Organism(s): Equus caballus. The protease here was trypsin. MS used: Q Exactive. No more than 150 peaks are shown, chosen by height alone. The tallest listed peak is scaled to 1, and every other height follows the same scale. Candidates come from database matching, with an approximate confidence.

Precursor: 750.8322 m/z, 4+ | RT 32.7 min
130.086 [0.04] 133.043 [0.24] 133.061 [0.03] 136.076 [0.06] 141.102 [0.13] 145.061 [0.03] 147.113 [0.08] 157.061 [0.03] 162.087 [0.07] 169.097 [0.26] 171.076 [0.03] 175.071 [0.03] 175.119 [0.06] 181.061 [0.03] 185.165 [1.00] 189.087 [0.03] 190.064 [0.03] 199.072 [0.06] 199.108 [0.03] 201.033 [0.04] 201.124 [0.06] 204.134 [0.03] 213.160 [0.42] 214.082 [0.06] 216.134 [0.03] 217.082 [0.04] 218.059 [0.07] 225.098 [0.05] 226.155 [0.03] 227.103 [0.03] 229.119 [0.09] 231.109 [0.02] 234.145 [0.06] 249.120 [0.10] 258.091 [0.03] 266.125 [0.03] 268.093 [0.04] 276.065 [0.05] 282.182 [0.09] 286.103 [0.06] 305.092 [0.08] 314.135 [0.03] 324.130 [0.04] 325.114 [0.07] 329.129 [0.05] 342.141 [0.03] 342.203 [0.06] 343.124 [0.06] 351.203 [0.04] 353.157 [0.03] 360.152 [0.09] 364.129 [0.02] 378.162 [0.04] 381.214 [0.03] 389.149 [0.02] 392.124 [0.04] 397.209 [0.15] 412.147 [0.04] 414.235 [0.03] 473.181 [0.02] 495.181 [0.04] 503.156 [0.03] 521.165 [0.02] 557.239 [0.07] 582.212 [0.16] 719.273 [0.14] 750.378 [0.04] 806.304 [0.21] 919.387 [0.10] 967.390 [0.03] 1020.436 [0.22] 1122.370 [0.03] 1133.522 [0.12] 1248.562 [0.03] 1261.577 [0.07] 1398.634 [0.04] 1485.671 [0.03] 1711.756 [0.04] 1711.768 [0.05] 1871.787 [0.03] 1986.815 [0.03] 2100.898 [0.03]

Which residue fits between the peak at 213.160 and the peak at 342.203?
The spacing comes out at 129.043. That corresponds to glutamate (E), residue mass 129.043.

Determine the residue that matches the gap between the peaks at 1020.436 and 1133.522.
Difference 113.086, in line with leucine or isoleucine (L/I) (residue mass 113.084).

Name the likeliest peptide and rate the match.
1) LVESSGC(cam)PALDC(cam)PESHQITLSHSC(cam)C(cam)R: 99%

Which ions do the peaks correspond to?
{"175.12": "y1", "495.18": "y3", "582.21": "y4", "719.27": "y5", "806.30": "y6", "919.39": "y7", "1020.44": "y8", "1133.52": "y9", "1261.58": "y10", "1398.63": "y11", "1485.67": "y12", "1711.77": "y14", "1871.79": "y15", "1986.82": "y16", "213.16": "b2", "342.20": "b3", "185.17": "a2", "141.10": "int. PA-CO", "145.06": "int. SG", "157.06": "int. SS-H2O", "169.10": "int. PA", "175.07": "int. SS", "189.09": "int. ES-CO", "190.06": "int. GC(cam)-CO", "199.07": "int. ES-H2O", "199.11": "int. PE-CO", "201.12": "int. LS", "217.08": "int. ES", "218.06": "int. GC(cam)", "225.10": "int. SH", "227.10": "int. PE", "229.12": "int. VE", "258.09": "int. C(cam)P", "266.13": "int. HQ", "276.07": "int. DC(cam)", "282.18": "int. PAL", "305.09": "int. SGC(cam)", "314.14": "int. PES", "329.13": "int. C(cam)PA", "353.16": "int. SHQ", "389.15": "int. LDC(cam)", "392.12": "int. SSGC(cam)", "397.21": "int. PALD", "557.24": "int. PALDC(cam)", "133.04": "imm C(cam)"}